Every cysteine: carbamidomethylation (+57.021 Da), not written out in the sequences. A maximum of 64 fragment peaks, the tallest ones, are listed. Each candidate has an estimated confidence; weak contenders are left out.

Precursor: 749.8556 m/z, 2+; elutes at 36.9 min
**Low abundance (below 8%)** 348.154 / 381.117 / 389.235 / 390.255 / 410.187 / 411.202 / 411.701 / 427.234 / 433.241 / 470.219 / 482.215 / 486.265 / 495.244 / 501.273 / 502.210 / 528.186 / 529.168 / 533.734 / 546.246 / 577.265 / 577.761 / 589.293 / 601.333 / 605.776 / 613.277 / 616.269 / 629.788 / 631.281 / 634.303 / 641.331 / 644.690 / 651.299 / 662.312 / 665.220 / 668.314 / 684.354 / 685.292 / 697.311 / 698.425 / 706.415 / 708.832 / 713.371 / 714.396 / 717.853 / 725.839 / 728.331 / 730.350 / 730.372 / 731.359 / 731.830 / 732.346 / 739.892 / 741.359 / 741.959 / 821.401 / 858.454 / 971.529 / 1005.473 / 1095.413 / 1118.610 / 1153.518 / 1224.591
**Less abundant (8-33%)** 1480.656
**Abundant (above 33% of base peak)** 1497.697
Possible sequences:
* GCYFLKPDELEK: confident, 99%
Mods: only the fixed ones | Mass error: -13.8 ppm | Share of listed intensity explained: 16% | Backbone bonds with an ion: 6 of 11 | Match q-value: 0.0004
Peak identities: 381.12 -> b3, 389.24 -> y3, 482.22 -> b8-H2O 2+, 486.27 -> y8 2+, 528.19 -> b4, 616.27 -> y5-NH3, 641.33 -> y10 2+, 730.37 -> y6, 741.36 -> precursor-NH3 2+, 858.45 -> y7, 971.53 -> y8, 1118.61 -> y9

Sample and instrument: Proteolysis: trypsin.